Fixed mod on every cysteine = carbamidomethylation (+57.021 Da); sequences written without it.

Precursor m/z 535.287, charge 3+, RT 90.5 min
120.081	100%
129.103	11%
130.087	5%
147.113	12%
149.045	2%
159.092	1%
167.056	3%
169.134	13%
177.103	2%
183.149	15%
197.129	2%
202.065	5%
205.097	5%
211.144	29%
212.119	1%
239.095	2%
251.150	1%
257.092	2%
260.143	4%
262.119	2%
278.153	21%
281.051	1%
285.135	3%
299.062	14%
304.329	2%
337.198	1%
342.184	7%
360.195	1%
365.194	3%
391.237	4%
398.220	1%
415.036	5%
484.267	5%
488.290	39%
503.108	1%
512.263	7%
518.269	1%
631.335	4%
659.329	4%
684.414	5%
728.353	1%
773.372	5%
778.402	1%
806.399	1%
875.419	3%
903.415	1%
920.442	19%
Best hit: FGGLHFFNPVPLMK [0.99]
Formula: C79H114N18O16S
Calculated monoisotopic mass: 1602.8381 Da
Bonds covered: 10 of 13
Measured neutral mass: 1602.839 Da
Residues the ladder does not order: F1-G2, L4-H5, P9-V10
Peak assignments:
- 120.081: Imm-F
- 129.103: y1-18
- 130.087: y1-17
- 147.113: y1
- 169.134: internal PV-28
- 177.103: a2
- 183.149: internal PL-28
- 197.129: internal PV
- 205.097: b2
- 211.144: internal PL
- 251.150: internal LH
- 260.143: y2-18
- 262.119: b3
- 278.153: y2
- 285.135: internal HF
- 342.184: internal PLM
- 365.194: internal GGLH
- 391.237: y3
- 398.220: internal LHF
- 484.267: a5
- 488.290: y4
- 512.263: b5
- 631.335: a6
- 659.329: b6
- 684.414: y6
- 778.402: a7
- 806.399: b7
- 903.415: b8-17
- 920.442: b8

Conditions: Proteolytic enzyme: trypsin. Mass spectrometer used: Q Exactive.